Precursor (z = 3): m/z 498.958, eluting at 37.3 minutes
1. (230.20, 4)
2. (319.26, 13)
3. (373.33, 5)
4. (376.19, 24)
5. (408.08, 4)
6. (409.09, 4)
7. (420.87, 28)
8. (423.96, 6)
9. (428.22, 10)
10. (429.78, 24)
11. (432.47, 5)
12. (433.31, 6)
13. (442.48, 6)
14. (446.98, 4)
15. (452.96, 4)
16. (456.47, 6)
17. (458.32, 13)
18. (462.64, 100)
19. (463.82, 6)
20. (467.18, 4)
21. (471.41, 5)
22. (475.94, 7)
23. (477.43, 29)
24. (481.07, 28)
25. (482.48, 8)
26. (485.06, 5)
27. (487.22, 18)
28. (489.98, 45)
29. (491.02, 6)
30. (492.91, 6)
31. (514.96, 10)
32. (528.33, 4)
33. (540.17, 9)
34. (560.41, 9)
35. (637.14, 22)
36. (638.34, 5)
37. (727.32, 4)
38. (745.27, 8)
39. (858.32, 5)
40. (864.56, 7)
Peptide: [TMT6plex]-SVVETLC[Carbamidomethyl]TK[TMT6plex], probability 99%
Modifications: a TMT 6/10/11-plex tag on the N-terminus, carbamidomethylation on C7 and a TMT 6/10/11-plex tag on K9 | Chemical formula: C59[13C]8H117N13[15N]2O20S | Calculated mass: 1493.8529 Da | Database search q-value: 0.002 | Source protein: Inositol polyphosphate-5-phosphatase A (INPP5A, Q14642) | Measured neutral mass: 1493.852 Da | Residues whose order the peaks leave open: S1-V2, E4-T5
Assignments:
376.19	y(1)
477.43	y(2)
637.14	y(3)
319.26	y(3)++
540.17	y(7)++
514.96	b(3)
745.27	b(5)
373.33	b(5)++
858.32	b(6)
429.78	b(6)++
560.41	b(8)++
727.32	b(5)-H2O
420.87	b(6)-H2O++
487.22	a(3)
638.34	y(3) isotope

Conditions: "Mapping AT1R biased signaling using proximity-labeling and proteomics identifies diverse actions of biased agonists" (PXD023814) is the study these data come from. Taxon: Homo sapiens. Sample conditions: material: cells (streptavidin-enriched proximity-labeled proteins); genotype: doxycycline-inducible AT1R-APEX overexpression; extract: biotin-streptavidin enrichment; method: TMT multiplexed labeling, Orbitrap. Proteolytic enzyme: trypsin. Precursor fragmentation: CID. Fragments were measured at unit resolution, so match them within 0.5 m/z.